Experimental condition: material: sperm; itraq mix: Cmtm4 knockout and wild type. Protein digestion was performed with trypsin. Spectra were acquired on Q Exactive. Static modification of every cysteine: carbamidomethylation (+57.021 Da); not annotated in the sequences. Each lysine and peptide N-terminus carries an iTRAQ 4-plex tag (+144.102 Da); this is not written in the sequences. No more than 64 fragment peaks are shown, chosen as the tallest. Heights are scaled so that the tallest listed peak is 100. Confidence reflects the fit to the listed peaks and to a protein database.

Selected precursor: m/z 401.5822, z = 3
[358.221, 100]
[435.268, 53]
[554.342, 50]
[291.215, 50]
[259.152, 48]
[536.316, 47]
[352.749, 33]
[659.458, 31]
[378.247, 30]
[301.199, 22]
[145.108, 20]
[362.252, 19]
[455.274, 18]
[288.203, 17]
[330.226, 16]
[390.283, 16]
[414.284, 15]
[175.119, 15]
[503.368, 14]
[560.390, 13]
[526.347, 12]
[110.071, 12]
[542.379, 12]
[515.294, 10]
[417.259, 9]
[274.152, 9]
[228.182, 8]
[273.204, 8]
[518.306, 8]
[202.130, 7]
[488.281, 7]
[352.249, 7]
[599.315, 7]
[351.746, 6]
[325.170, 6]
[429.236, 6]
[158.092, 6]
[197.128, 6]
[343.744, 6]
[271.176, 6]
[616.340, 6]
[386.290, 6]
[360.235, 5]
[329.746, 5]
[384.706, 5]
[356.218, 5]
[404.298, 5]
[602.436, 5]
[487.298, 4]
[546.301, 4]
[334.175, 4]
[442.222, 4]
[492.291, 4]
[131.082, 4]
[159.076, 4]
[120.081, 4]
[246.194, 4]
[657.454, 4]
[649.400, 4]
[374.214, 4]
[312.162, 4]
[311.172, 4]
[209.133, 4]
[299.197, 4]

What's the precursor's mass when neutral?
It is 1201.725 Da, since (m/z − 1.00728) × 3 gives that value.

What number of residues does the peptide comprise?
9 residues in total.

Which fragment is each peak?
291.215 y1 +K, 378.247 y2 +S, 435.268 y3 +G, 536.316 y4 +T, 649.400 y5 +I, 259.152 b1 +N, 358.221 b2 +V, 455.274 b3 +P, 554.342 b4 +V, 273.204 y1-H2O, 360.235 y2-H2O, 417.259 y3-H2O, 209.133 y3-H2O++, 518.306 y4-H2O, 330.226 a2, 526.347 a4, 131.082 internal TG-CO, 159.076 internal TG, 197.128 internal VP, 145.108 whole tag

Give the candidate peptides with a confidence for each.
NVPVITGSK
Conf.: 99%

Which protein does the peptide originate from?
Prohibitin 1 (Phb1, P67778), residues 75 to 83.

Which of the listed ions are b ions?
b1, b2, b3 and b4.

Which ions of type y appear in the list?
y1, y2, y3, y4 and y5.